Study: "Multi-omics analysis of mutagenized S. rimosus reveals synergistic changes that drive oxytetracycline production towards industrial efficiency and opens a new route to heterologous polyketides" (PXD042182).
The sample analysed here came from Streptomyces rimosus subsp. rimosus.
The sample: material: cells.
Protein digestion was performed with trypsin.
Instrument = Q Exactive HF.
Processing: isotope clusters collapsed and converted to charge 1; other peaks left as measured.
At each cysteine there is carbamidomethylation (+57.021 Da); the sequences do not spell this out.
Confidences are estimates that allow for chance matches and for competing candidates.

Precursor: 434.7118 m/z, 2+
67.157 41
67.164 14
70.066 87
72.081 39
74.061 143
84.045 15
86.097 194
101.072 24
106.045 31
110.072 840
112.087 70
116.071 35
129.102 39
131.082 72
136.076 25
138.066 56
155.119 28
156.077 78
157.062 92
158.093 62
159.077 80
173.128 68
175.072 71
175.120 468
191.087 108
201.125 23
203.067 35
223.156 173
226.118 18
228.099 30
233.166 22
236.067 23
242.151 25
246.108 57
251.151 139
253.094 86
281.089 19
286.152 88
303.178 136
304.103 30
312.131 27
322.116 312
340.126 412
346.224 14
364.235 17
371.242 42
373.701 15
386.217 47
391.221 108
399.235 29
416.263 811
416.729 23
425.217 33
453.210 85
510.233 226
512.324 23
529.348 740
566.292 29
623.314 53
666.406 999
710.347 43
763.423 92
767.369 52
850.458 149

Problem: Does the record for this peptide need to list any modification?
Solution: None to report.

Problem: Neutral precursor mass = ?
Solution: 867.409 Da, calculated as (m/z − 1.00728) × 2.

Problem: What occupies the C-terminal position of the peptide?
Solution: Arginine [R].

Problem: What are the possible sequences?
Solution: {"TGSLGYDR": "confident"}

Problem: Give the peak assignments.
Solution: 175.12 -> y1, 510.23 -> y4, 86.10 -> Imm-L/I, 74.06 -> a1, 453.21 -> y3, 159.08 -> b2, 131.08 -> a2, 112.09 -> Imm-R-NH3, 158.09 -> y1-NH3, 246.11 -> b3, 623.31 -> y5, 767.37 -> y7, 710.35 -> y6, 228.10 -> b3-H2O, 136.08 -> Imm-Y

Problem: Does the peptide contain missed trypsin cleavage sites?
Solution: Missed sites: 0.

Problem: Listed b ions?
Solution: b2 and b3.

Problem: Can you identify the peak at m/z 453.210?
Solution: The peak at m/z 453.210 is y3: the last 3 residues (YDR), charge 1+.

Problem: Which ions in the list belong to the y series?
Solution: y1, y3, y4, y5, y6 and y7.